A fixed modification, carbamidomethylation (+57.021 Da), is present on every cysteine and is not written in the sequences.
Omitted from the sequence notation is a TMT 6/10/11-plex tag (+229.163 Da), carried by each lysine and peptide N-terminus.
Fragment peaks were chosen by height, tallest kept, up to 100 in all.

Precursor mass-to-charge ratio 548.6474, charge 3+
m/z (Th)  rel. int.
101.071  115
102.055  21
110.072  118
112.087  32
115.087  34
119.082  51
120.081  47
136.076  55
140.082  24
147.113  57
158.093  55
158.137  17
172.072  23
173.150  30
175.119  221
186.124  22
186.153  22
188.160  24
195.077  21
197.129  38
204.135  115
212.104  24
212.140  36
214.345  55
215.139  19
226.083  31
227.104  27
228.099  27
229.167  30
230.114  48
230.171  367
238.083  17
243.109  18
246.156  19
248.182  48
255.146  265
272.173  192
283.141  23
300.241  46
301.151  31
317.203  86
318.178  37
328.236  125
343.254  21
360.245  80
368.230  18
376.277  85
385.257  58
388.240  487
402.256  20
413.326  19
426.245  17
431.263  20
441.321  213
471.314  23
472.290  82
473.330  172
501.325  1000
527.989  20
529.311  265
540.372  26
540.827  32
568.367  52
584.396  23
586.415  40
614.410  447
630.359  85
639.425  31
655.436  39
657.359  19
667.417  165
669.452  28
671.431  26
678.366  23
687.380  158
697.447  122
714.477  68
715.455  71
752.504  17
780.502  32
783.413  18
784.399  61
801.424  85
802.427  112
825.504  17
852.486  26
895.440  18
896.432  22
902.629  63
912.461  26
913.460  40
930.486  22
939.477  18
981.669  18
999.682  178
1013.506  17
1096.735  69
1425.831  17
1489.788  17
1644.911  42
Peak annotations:
- y1 +R, 175.12
- y2 +P, 272.17
- y3 +L, 385.26
- y4 +S, 472.29
- y5 +G, 529.31
- y6 +T, 630.36
- y7 +G, 687.38
- y8 +N, 801.42
- b1 +S, 317.20
- b2 +A, 388.24
- b3 +L, 501.33
- b4 +L, 614.41
- b5 +T, 715.46
- y1-NH3, 158.09
- y2-NH3, 255.15
- y3-NH3, 368.23
- y8-H2O, 783.41
- y8-NH3, 784.40
- y9-NH3, 912.46
- y10-NH3, 1013.51
- b5-H2O, 697.45
- b6-H2O, 825.50
- a2, 360.25
- a3, 473.33
- a4, 586.42
- int(NG), 172.07
- int(LT-H2O), 197.13
- int(TQ-H2O), 212.10
- int(LT), 215.14
- int(TQ), 230.11
- int(QN), 243.11
- immonium Q, 101.07
- immonium R-NH3, 112.09
- cleaved tag, 230.17
Top candidate: SALLTQNGTGSLPR - confident
Modifications: only the fixed ones
Calculated mass: 1642.9205 Da
Precursor error: -0.1 ppm
Bond coverage: 13 of 13
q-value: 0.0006
Protein match: Pleckstrin homology-like domain family B member 1 (PHLDB1, Q86UU1)
Position in protein: 1007-1020

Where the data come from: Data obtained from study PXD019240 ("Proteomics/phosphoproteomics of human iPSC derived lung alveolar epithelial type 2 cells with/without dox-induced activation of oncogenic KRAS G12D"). Sampled organism(s): Homo sapiens. Sample details: strain: iPSC line with NKX2-1 GFP and SFTPC tdTomato reporters; material: iPSC-derived alveolar epithelial type 2 cells; genotype: doxycycline-inducible KRAS G12D in AAVS1; extract: whole proteome; tmt mix: doxycycline vs vehicle. Protease used: trypsin. Mass spectrometer: Q Exactive HF-X. Note that fragments of known charge are reported as if singly charged.